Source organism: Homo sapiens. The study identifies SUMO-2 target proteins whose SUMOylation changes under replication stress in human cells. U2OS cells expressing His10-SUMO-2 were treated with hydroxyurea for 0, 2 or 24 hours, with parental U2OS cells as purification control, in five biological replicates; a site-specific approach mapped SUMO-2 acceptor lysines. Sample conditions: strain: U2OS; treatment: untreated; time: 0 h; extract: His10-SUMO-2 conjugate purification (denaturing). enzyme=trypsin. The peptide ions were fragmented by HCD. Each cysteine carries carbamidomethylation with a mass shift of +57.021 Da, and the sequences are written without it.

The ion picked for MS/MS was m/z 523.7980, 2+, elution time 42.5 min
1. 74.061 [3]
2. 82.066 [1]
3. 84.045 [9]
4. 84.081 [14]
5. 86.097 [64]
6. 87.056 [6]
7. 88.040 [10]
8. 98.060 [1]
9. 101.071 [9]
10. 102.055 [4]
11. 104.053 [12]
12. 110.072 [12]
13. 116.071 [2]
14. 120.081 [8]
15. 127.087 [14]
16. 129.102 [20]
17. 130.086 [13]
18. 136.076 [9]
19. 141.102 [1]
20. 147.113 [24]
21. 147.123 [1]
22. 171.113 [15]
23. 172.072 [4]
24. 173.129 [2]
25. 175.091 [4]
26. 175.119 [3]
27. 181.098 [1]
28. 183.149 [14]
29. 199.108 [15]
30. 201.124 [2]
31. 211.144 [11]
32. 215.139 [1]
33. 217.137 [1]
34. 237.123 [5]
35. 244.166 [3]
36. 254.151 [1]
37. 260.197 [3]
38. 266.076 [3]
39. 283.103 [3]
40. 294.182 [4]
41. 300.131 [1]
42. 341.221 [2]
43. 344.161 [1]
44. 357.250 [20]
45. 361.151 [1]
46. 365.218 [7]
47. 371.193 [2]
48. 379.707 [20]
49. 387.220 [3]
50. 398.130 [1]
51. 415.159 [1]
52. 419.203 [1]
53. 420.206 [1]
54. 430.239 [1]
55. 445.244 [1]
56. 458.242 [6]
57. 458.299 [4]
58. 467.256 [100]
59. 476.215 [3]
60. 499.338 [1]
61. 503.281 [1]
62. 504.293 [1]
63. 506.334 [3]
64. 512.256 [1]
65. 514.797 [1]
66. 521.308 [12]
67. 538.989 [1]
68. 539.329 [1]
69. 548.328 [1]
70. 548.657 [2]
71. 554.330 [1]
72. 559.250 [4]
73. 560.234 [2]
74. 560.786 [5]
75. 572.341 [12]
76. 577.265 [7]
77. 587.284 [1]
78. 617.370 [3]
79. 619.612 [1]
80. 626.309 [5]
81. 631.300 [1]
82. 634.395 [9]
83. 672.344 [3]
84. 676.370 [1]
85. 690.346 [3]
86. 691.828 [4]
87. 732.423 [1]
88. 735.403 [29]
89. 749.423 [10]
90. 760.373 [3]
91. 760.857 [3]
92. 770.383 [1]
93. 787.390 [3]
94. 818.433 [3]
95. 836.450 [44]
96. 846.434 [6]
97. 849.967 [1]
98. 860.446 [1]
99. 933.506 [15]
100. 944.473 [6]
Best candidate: IPTYNTPLK (99%)
Formula: C49H79N11O14; Theoretical neutral mass: 1045.5808 Da; Explained intensity: 63%; Protein: Kinesin-like protein KIF23 (KIF23, Q02241); Protein positions: 733-741; Neutral mass: 1045.581 Da; Residues whose order the peaks leave open: none
Peaks accounted for: [(147.11, "y1"), (260.20, "y2"), (357.25, "y3"), (458.30, "y4"), (572.34, "y5"), (735.40, "y6"), (836.45, "y7"), (933.51, "y8"), (467.26, "y8^2"), (211.14, "b2"), (690.35, "b6"), (129.10, "y1-H2O"), (130.09, "y1-NH3"), (554.33, "y5-H2O"), (294.18, "b3-H2O"), (183.15, "a2"), (514.80, "precursor-H2O^2"), (171.11, "PT-CO internal"), (181.10, "PT-H2O internal"), (199.11, "PT internal"), (476.22, "PTYN internal"), (577.27, "PTYNT internal"), (74.06, "imm(T)"), (84.08, "imm(K-NH3)"), (86.10, "imm(L/I)"), (87.06, "imm(N)"), (136.08, "imm(Y)")]